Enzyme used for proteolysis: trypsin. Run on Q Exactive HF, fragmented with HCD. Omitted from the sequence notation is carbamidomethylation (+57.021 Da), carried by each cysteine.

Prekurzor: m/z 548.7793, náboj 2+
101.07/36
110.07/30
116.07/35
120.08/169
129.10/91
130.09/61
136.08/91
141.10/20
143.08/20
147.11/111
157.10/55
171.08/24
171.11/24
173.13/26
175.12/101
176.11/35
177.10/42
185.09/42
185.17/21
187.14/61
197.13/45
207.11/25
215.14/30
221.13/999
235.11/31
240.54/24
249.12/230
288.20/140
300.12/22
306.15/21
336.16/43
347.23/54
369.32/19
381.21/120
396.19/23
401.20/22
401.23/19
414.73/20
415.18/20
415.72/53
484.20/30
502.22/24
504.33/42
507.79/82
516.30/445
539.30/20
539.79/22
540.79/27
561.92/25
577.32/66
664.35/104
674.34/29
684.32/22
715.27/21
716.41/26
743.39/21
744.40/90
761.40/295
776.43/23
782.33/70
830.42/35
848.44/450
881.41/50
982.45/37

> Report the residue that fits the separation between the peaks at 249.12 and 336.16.
Spacing 87.04 -> serine (S), residue mass 87.03.

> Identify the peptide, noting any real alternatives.
TFSPSTESLK (prob. 0.99)

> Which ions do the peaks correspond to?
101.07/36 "unassigned"
110.07/30 "unassigned"
116.07/35 "unassigned"
120.08/169 "F immonium"
129.10/91 "y1-H2O"
130.09/61 "y1-NH3"
136.08/91 "unassigned"
141.10/20 "unassigned"
143.08/20 "unassigned"
147.11/111 "y1"
157.10/55 "int SP-CO"
171.08/24 "unassigned"
171.11/24 "unassigned"
173.13/26 "unassigned"
175.12/101 "unassigned"
176.11/35 "unassigned"
177.10/42 "unassigned"
185.09/42 "int SP"
185.17/21 "unassigned"
187.14/61 "unassigned"
197.13/45 "unassigned"
207.11/25 "int FS-CO"
215.14/30 "unassigned"
221.13/999 "a2"
235.11/31 "int FS"
240.54/24 "unassigned"
249.12/230 "b2"
288.20/140 "unassigned"
300.12/22 "unassigned"
306.15/21 "unassigned"
336.16/43 "b3"
347.23/54 "y3"
369.32/19 "unassigned"
381.21/120 "y7++"
396.19/23 "unassigned"
401.20/22 "unassigned"
401.23/19 "unassigned"
414.73/20 "unassigned"
415.18/20 "int PSTE"
415.72/53 "y8-H2O++"
484.20/30 "unassigned"
502.22/24 "int PSTES"
504.33/42 "unassigned"
507.79/82 "unassigned"
516.30/445 "unassigned"
539.30/20 "unassigned"
539.79/22 "unassigned"
540.79/27 "unassigned"
561.92/25 "unassigned"
577.32/66 "y5"
664.35/104 "y6"
674.34/29 "unassigned"
684.32/22 "unassigned"
715.27/21 "unassigned"
716.41/26 "unassigned"
743.39/21 "y7-H2O"
744.40/90 "unassigned"
761.40/295 "y7"
776.43/23 "unassigned"
782.33/70 "unassigned"
830.42/35 "y8-H2O"
848.44/450 "y8"
881.41/50 "unassigned"
982.45/37 "unassigned"

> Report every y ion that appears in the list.
y1, y3, y5, y6, y7 and y8.